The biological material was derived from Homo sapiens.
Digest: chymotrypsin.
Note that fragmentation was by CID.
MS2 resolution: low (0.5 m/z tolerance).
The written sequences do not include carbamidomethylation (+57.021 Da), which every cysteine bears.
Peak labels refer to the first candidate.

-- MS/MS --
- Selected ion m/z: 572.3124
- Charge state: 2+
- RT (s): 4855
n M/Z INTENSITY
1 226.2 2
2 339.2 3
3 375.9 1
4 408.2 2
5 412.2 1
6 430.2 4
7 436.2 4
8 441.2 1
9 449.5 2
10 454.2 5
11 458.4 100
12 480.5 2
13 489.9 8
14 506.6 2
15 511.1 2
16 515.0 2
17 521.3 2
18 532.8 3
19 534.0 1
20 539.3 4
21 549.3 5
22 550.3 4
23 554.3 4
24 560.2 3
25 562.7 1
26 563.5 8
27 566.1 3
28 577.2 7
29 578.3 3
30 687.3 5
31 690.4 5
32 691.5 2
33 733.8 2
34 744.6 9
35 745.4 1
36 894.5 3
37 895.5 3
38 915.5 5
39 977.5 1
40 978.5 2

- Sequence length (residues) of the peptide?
  The peptide is 10 residues long.

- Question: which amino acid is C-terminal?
  F = phenylalanine.

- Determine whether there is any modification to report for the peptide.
  No modifications to list.

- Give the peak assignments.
  577.2 (y5); 690.4 (y6); 915.5 (y8); 458.4 (y8^2); 454.2 (b4); 978.5 (b9); 560.2 (y5-NH3); 436.2 (b4-H2O); 549.3 (b5-H2O); 539.3 (a5); 563.5 (precursor-H2O^2); 578.3 (y5 isotope); 691.5 (y6 isotope)

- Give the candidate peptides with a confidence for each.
  DLPQIPASRF, very high, 99%